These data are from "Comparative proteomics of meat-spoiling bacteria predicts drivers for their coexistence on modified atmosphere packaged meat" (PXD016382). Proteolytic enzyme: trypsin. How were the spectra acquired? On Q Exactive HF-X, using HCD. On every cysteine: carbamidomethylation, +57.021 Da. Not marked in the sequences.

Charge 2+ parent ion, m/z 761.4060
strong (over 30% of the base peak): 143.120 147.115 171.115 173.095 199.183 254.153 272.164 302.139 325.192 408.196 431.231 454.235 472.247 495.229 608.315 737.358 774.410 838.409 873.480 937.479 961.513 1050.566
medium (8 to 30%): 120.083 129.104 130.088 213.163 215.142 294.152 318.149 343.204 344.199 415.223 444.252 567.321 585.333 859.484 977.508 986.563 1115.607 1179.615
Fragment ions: [(147.115, "y1 +K"), (294.152, "y2 +M[Oxidation]"), (408.196, "y3 +N"), (495.229, "y4 +S"), (608.315, "y5 +I"), (737.358, "y6 +E"), (838.409, "y7 +T"), (937.479, "y8 +V"), (1050.566, "y9 +I"), (1179.615, "y10 +E"), (171.115, "b2 +GL"), (272.164, "b3 +T"), (343.204, "b4 +A"), (472.247, "b5 +E"), (585.333, "b6 +I"), (129.104, "y1-H2O"), (130.088, "y1-NH3"), (344.199, "y3-CH4SO"), (431.231, "y4-CH4SO"), (774.410, "y7-CH4SO"), (873.480, "y8-CH4SO"), (986.563, "y9-CH4SO"), (1115.607, "y10-CH4SO"), (254.153, "b3-H2O"), (325.192, "b4-H2O"), (454.235, "b5-H2O"), (567.321, "b6-H2O"), (143.120, "a2"), (444.252, "a5"), (173.095, "TA internal"), (213.163, "IV internal"), (215.142, "LT internal"), (302.139, "TAE internal"), (415.223, "LTAE internal")]
Sequence: GLTAEIVTEISNM[Oxidation]K
Match confidence: 99%
Chemical formula: C64H112N16O24S | Share of listed intensity explained: 89% | Cleavages seen: 12 of 13 | Neutral mass: 1520.797 Da | Residues the ladder does not order: G1-L2